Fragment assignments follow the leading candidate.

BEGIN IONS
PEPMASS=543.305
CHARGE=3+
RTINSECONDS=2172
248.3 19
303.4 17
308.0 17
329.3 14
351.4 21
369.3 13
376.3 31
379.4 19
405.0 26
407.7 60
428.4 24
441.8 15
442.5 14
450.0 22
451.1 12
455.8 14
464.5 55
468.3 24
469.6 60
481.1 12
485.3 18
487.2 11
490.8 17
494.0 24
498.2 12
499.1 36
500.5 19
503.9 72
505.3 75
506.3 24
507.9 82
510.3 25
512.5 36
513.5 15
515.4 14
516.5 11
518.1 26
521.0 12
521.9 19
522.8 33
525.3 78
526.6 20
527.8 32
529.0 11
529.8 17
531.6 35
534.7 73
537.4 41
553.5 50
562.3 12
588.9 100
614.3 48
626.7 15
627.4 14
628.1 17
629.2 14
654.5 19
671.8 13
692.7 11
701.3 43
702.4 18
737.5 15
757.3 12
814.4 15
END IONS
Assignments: y5 614.3, y6 701.3, y6(2+) 351.4, y9(2+) 500.5, b5(2+) 379.4, b7(2+) 464.5, b8(2+) 507.9, y7(2+) or b6(2+) 407.7, y7 or b6 814.4, precursor-H2O(3+) 537.4, y6 iso1 702.4
Sequence: [TMT6plex]-GK[Acetyl]TAQGLSPVDQR (0.90)
Share of listed intensity explained: 24%
Cleavages seen: 4 of 12
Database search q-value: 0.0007
Protein's organism: Homo sapiens
Precursor neutral mass: 1626.893 Da
Order taken from the database: G1-A4, G6-L7, P9-R13

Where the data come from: Sample origin: Homo sapiens. Conditions of this sample: material: cells; health: high grade serous ovarian cancer; extract: acetyl-lysine peptide enrichment (acetylome); multiplexed conditions: cell line pairs (platinum-sensitive and resistant), carboplatin 8 h, 24 h or vehicle, plus bridge channel. The protein sample was treated with trypsin for digestion. Acquisition details: instrument Orbitrap Fusion, fragmentation CID. Fragment tolerance: 0.5 m/z.